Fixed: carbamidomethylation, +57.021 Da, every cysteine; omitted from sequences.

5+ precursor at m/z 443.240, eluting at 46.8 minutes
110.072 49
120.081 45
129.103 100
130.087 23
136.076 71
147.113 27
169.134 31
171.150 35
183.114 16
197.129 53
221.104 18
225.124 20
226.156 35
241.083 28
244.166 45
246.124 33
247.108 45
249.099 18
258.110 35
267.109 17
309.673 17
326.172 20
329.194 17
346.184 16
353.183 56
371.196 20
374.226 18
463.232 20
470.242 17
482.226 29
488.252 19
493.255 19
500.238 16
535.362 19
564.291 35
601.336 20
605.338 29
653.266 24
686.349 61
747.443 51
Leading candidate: ELQELVQYPVEHPDKFLK, probability 0.90
Molecular formula: C103H158N24O30; Monoisotopic mass: 2211.1576 Da; Matched intensity: 51%; Taxon: Homo sapiens; Stretches of unproven order: E1-Q3, L5-Y8, P9-H12, P13-D14, K15-L17
Fragment assignments:
* 110.072 = H immonium
* 120.081 = F immonium
* 129.103 = y1-H2O+
* 130.087 = y1-NH3+
* 136.076 = Y immonium
* 147.113 = y1+
* 225.124 = b2-H2O+
* 326.172 = PVE internal
* 353.183 = b3-H2O+
* 371.196 = b3+
* 374.226 = y6++
* 463.232 = PVEH internal
* 482.226 = b4-H2O+
* 488.252 = VQYP internal
* 500.238 = b4+
* 535.362 = y4+
* 601.336 = PDKFL internal
* 605.338 = y10++
* 747.443 = y6+

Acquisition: Sample species: Homo sapiens. enzyme=trypsin. Fragmentation technique: HCD.